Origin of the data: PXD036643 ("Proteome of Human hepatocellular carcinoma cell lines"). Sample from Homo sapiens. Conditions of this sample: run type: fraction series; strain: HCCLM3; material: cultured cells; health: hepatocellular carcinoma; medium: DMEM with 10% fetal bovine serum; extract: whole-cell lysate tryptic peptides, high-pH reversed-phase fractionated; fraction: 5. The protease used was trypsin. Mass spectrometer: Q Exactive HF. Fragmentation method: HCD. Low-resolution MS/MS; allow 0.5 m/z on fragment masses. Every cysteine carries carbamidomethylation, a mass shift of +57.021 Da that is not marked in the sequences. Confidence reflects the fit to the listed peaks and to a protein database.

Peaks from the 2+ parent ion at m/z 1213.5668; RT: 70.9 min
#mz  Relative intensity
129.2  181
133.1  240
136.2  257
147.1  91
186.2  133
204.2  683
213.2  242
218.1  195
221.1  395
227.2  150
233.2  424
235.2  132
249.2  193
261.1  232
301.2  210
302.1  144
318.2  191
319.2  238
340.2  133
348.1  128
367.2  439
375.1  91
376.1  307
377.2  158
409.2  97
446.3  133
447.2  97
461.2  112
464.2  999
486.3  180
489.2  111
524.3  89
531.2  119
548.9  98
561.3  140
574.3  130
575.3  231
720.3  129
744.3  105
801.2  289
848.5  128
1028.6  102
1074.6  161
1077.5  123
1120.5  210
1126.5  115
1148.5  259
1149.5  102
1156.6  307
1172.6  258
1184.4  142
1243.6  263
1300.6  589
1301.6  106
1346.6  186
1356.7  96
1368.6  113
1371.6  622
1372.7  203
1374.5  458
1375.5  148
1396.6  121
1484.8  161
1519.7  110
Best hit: TFCGTPDYIAPEIIAYQPYGK with a sodium ion in place of a proton (+21.982 Da) (unlocalised) (highly likely)
Measured neutral mass: 2425.119 Da
Marked peaks: 129.2 [y_1-H2O], 136.2 [imm(Y)], 147.1 [y_1], 186.2 [y_2-H2O], 204.2 [y_2], 221.1 [a_2], 249.2 [b_2], 367.2 [y_3], 409.2 [b_3], 446.3 [y_4-H2O], 464.2 [y_4], 574.3 [y_5-H2O], 575.3 [y_5-NH3], 1126.5 [b_10], 1300.6 [y_11], 1301.6 [y_11 M+1], 1371.6 [y_12], 1372.7 [y_12 M+1], 1374.5 [b_12], 1375.5 [b_12 M+1], 1484.8 [y_13]